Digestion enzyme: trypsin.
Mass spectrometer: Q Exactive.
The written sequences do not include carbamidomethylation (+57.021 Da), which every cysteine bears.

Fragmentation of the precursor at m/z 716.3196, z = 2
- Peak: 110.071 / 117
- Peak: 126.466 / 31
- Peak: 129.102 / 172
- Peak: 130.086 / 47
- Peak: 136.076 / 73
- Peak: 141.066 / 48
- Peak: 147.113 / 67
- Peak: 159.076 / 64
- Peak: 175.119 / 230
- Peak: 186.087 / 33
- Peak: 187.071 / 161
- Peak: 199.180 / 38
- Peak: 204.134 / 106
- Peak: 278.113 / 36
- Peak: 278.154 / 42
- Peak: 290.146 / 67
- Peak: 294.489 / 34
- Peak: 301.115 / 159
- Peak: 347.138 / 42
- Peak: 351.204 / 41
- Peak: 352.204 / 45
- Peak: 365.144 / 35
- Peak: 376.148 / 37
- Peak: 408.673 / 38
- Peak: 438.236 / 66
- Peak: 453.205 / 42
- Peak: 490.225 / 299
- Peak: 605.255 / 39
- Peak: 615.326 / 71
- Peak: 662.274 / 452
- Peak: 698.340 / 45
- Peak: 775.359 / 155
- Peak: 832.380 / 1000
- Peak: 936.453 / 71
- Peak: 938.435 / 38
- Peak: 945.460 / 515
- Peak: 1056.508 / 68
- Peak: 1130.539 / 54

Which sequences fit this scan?
GEDGQLGLGDAEDR
P(correct): 99%

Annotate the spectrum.
175.119 y1 | 290.146 y2 | 490.225 y4 | 605.255 y5 | 662.274 y6 | 775.359 y7 | 832.380 y8 | 945.460 y9 | 1130.539 y11 | 187.071 b2 | 159.076 a2 | 186.087 internal GQ | 301.115 internal DGQ

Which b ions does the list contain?
b2.

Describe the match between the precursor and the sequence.
Referenced to the computed m/z of 716.3210, the error is -1.9 ppm.

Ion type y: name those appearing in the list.
y1, y2, y4, y5, y6, y7, y8, y9 and y11.

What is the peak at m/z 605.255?
Peak at m/z 605.255, assigned y5: the last 5 residues (DAEDR), charge 1+.